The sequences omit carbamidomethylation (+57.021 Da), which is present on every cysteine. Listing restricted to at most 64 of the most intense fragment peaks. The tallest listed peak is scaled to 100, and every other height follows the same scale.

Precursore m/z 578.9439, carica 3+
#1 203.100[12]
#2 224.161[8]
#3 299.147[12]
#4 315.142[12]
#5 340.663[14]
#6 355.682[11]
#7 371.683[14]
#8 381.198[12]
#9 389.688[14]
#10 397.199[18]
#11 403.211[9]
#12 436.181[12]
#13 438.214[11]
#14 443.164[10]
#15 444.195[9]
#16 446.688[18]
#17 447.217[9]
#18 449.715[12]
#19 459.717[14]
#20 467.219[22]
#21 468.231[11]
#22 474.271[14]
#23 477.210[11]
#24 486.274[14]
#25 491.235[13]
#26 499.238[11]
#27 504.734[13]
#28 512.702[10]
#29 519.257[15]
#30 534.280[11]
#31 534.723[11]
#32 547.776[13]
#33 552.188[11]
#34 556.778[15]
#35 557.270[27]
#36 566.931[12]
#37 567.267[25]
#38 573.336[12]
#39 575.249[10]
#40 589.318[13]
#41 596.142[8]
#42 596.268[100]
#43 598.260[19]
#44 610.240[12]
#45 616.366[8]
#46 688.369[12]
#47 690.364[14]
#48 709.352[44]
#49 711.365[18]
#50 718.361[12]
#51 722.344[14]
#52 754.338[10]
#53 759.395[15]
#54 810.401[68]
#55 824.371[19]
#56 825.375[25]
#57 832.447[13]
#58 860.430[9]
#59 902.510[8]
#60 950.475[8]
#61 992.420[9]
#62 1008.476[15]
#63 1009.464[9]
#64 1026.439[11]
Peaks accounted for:
467.219 → y3
596.268 → y4
709.352 → y5
810.401 → y6
824.371 → b8
447.217 → y7-H2O²⁺
504.734 → b10-H2O²⁺
Best hit: GELHCVGATTLEEYR (strong)
Modifications: only the fixed ones
Calculated mass: 1733.8043 Da
Precursor error: +3.2 ppm
Backbone bonds with an ion: 5 of 14
Taxon: Brucella abortus
Measured neutral mass: 1733.810 Da
Residues whose order the peaks leave open: G1-A8, E13-R15

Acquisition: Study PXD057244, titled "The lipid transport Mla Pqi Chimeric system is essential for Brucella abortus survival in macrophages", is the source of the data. Derived from Brucella abortus. The sample: material: cell lysate; extract: Strep-tag affinity pull-down of MpcA (MagStrep XT beads). Proteins were subjected to digestion with trypsin. Spectra were acquired on timsTOF Pro.